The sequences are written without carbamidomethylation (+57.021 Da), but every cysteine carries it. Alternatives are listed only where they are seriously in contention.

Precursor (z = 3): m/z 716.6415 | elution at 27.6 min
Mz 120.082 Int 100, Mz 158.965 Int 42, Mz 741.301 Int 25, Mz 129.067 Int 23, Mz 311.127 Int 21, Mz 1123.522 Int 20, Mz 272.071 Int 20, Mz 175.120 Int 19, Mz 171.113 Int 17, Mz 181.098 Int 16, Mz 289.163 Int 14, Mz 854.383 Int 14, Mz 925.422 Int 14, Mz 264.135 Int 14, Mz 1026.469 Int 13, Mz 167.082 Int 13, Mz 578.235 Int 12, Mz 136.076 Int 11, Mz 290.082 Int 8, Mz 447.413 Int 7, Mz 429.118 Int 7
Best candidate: ECFCPPSFPTALYCENR
How sure: near certain, 99%
Mods: only the fixed ones
Calculated monoisotopic mass: 2146.8911 Da
Error: +5.4 ppm
Bond coverage: 9 of 16
Precursor neutral mass: 2146.903 Da
Ions assigned: {"y1+ +R": 175.120, "y2+ +N": 289.163, "y4+ +CE": 578.235, "y5+ +Y": 741.301, "y6+ +L": 854.383, "y7+ +A": 925.422, "y8+ +T": 1026.469, "y9+ +P": 1123.522, "b2+ +EC": 290.082, "b2-H2O+": 272.071, "F immonium": 120.082, "Y immonium": 136.076}

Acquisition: The sample originates from Equus caballus. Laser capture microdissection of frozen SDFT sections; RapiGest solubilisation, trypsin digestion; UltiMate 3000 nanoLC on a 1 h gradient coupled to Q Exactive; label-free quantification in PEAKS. Protein digestion was performed with trypsin. Run on Q Exactive.